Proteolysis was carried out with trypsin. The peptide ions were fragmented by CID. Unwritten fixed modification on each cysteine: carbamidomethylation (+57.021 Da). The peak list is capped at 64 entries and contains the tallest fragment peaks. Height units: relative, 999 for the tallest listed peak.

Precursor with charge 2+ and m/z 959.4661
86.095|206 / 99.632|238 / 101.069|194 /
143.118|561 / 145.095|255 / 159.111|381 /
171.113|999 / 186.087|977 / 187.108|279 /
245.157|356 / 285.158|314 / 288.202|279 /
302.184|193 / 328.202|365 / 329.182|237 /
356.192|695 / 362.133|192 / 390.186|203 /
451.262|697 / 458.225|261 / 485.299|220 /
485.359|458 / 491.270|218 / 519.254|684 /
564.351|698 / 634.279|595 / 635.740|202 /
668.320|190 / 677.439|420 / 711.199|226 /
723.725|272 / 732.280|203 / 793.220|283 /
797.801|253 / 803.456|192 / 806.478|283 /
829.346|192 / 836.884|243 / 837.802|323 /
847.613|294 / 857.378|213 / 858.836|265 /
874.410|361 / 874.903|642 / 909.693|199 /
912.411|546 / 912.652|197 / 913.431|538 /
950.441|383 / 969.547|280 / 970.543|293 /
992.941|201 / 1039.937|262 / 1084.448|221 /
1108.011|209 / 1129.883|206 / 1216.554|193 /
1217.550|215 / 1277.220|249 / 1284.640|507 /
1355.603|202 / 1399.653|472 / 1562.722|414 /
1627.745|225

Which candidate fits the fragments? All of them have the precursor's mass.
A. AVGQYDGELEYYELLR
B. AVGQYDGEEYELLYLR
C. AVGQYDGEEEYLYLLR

Answer: B, AVGQYDGEEYELLYLR. Matched b and y fragment ions: 9 for A, 14 for B and 12 for C.

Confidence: firm
Identified fragments: 288.202 -> y2 +LR; 451.262 -> y3 +Y; 564.351 -> y4 +L; 677.439 -> y5 +L; 806.478 -> y6 +E; 969.547 -> y7 +Y; 1284.640 -> y10 +GEE; 1399.653 -> y11 +D; 1562.722 -> y12 +Y; 874.410 -> y14 2+ +GQ; 171.113 -> b2 +AV; 356.192 -> b4 +GQ; 519.254 -> b5 +Y; 634.279 -> b6 +D; 836.884 -> y13-H2O 2+; 143.118 -> a2; 950.441 -> prec-H2O 2+; 186.087 -> internal GQ; 86.095 -> immonium L/I; 101.069 -> immonium Q; 970.543 -> y7 iso1